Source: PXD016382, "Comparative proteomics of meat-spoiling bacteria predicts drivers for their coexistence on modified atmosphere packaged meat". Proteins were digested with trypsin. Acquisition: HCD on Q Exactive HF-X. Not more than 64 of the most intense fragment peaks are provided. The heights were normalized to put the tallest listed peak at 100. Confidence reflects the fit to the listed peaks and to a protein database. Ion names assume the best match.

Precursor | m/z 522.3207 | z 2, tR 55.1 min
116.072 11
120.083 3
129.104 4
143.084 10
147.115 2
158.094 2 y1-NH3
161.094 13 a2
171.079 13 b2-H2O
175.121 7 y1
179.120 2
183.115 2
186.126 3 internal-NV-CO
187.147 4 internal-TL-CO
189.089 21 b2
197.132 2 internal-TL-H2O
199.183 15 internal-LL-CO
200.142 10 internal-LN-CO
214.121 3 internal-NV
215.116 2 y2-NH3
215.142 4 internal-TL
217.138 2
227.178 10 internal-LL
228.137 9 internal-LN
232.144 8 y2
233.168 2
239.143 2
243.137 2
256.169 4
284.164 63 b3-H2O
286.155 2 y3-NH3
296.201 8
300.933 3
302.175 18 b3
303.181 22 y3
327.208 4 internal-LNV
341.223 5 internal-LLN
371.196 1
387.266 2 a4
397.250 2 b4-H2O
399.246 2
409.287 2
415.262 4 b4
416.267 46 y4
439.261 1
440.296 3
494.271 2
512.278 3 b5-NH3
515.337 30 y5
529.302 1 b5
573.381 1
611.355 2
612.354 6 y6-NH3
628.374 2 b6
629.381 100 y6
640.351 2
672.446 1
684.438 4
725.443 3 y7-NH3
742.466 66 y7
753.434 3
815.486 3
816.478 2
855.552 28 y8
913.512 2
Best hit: STLLNVLAGR
Reliability: near certain, 99%
Not ruled out: -
Backbone bonds with an ion: 8 of 9
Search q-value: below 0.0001
Neutral mass: 1042.627 Da